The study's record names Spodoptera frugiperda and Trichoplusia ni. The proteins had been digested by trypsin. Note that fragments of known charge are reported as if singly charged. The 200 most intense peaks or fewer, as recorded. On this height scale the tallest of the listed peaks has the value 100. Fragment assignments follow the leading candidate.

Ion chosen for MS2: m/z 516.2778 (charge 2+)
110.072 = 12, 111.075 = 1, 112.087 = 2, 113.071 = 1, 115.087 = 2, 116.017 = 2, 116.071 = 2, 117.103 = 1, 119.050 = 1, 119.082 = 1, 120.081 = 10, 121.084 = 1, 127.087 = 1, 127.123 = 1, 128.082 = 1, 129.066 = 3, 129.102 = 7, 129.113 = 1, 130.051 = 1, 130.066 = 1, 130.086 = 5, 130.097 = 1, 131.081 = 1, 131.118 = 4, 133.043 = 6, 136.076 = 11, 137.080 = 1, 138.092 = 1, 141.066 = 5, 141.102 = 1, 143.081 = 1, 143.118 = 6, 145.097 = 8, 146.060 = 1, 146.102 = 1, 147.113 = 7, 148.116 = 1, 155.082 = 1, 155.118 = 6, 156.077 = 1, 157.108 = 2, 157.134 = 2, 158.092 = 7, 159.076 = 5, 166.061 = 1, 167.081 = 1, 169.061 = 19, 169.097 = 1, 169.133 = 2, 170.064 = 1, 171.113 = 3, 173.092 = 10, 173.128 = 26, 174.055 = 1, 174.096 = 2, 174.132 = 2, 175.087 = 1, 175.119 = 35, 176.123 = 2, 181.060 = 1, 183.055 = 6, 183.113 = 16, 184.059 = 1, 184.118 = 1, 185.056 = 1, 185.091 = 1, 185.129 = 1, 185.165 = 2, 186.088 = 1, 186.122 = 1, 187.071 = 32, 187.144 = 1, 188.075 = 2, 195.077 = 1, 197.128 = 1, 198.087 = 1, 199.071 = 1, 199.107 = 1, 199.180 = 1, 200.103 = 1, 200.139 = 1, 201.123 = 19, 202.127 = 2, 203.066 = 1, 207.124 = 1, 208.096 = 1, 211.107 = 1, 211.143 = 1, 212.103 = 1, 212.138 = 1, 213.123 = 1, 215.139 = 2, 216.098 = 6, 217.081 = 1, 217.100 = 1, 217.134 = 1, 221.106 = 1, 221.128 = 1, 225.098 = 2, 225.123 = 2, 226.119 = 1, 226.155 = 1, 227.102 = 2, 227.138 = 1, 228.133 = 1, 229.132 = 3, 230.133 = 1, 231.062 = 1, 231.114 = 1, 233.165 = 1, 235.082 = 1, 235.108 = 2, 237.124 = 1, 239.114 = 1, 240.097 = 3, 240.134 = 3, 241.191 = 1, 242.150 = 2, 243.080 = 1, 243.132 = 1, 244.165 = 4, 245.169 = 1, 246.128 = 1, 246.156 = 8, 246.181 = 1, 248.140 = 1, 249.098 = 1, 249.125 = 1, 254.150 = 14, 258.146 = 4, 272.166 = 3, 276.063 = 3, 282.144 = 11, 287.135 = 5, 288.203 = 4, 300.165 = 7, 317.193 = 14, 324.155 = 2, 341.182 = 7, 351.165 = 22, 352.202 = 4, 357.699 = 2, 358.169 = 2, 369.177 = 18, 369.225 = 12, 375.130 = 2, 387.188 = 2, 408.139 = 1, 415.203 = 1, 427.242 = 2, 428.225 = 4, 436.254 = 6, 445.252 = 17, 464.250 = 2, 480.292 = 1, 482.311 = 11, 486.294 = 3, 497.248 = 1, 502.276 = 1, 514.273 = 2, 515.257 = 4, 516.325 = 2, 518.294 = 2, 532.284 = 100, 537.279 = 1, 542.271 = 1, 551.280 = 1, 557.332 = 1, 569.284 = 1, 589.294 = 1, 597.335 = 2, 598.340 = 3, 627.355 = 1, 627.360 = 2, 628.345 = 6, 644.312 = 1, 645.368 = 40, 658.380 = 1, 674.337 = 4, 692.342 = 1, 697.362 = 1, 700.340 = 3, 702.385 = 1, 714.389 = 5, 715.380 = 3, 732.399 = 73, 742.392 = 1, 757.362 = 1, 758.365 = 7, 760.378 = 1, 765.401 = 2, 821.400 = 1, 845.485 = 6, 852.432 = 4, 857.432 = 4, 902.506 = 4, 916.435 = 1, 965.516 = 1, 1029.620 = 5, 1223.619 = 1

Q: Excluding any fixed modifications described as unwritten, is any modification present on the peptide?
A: No reportable modification.

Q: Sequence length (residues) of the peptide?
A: Its length is 10 residues.

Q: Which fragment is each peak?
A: y1 +R at 175.12, y2 +A at 246.16, y3 +A at 317.19, y4 +Q at 445.25, y5 +S at 532.28, y6 +L at 645.37, y7 +S at 732.40, y8 +L at 845.49, y9 +G at 902.51, b2 +EG at 187.07, b4 +LS at 387.19, b9 at 857.43, y1-H2O at 157.11, y1-NH3 at 158.09, y2-NH3 at 229.13, y3-NH3 at 300.17, y4-H2O at 427.24, y4-NH3 at 428.23, y5-H2O at 514.27, y6-H2O at 627.36, y6-NH3 at 628.35, y7-H2O at 714.39, y7-NH3 at 715.38, y7-H2O++ at 357.70, b2-H2O at 169.06, b3-H2O at 282.14, b4-H2O at 369.18, a2 at 159.08, internal AA-CO at 115.09, internal AA at 143.08, internal GL-CO at 143.12, internal GL at 171.11, internal LS-CO at 173.13, internal LS-H2O at 183.11, internal SQ-H2O at 198.09, internal QA at 200.10, internal LS at 201.12, internal SQ at 216.10, internal GLS-H2O at 240.13, internal GLS at 258.15, internal SQA at 287.14, immonium R-NH3 at 112.09, immonium R at 129.11, b2-H2O isotope at 170.06, internal LS-CO isotope at 174.13, y1 isotope at 176.12, internal LS-H2O isotope at 184.12, b2 isotope at 188.08, internal LS isotope at 202.13, internal SQ isotope at 217.10, y2-NH3 isotope at 230.13

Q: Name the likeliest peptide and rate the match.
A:
* EGLSLSQAAR (confidence 99%)